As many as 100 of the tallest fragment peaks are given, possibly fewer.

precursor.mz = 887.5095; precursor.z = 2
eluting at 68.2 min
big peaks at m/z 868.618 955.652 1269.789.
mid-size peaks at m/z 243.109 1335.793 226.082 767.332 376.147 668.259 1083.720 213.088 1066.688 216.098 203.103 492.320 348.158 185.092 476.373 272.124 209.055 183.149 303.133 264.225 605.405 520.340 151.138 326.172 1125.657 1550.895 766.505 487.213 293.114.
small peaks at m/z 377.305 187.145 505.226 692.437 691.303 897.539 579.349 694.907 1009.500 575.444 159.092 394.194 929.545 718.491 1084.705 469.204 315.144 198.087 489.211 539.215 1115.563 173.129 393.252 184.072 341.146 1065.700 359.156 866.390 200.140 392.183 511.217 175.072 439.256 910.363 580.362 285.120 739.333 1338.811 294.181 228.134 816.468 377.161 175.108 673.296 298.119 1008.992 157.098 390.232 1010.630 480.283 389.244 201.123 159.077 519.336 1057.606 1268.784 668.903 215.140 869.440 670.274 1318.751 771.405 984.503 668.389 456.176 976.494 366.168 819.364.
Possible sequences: {"TTSSQWQSPPVVVILK[Label:2H(4)]": "99%"}
Modified residues: a SILAC label on K16
Elemental formula: C81H128[2H]4N20O24
Calculated mass: 1772.9974 Da
Error: +3.9 ppm
Cleavages seen: 10 of 15
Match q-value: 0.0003
From protein: Origin recognition complex subunit 3 (ORC3, Q9UBD5)
Location: 205-220
Protein's organism: Homo sapiens
Observed mass: 1773.004 Da
Residues the ladder does not order: S3-Q5, P9-V11
Labelled peaks: y1 (151.138) | W immonium (159.092) | a2 (175.108) | b2-18 (185.092) | b2 (203.103) | y2 (264.225) | b3-18 (272.124) | int(SSQ-18) (285.120) | int(PPV) (294.181) | int(SSQ) (303.133) | b4-18 (359.156) | y3 (377.305) | int(PPVV) (393.252) | y4 (476.373) | b5-18 (487.213) | int(SSQW) (489.211) | int(PPVVV) (492.320) | b5 (505.226) | y5 (575.444) | int(PPVVVI) (605.405) | b6-18 (673.296) | b6 (691.303) | b7 (819.364) | y8 (868.618) | y9 (955.652) | y10-18 (1065.700) | y10-17 (1066.688) | y10 (1083.720) | y11 (1269.789)

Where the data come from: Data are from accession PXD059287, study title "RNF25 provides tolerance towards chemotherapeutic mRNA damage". The sample was obtained from Homo sapiens. Recorded for this sample: strain: HAP1; material: cells; dose: 5 µM; time: 4 hours; extract: diGly (ubiquitin remnant) peptide enrichment. Digestion: trypsin. The fragmentation method was HCD, and the measurements were made on Q Exactive Plus.